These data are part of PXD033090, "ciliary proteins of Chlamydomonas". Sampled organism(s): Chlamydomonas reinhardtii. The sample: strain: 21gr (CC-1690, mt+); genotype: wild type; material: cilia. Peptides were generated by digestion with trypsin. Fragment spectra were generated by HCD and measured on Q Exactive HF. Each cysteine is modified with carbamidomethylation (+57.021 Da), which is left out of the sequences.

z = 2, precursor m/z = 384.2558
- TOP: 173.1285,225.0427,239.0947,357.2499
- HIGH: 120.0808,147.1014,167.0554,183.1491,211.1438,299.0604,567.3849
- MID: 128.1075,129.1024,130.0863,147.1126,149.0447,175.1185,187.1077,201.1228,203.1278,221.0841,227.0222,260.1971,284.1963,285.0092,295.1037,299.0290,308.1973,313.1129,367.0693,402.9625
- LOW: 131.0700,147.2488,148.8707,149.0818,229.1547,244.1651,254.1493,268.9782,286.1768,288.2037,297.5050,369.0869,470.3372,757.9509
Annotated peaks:
147.1126  y1
260.1971  y2
357.2499  y3
470.3372  y4
567.3849  y5
284.1963  y5^2
201.1228  b2
129.1024  y1-H2O
130.0863  y1-NH3
173.1285  a2
308.1973  int. PLP
Sequence: SIPLPIK
Reliability: very strong
Also possible: none found
Mods: none
Mass error: +2.3 ppm
Backbone bonds with an ion: 5 of 6
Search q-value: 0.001
Precursor neutral mass: 766.497 Da
Peptide ends: one end was not made by the enzyme
Stretches of unproven order: S1-I2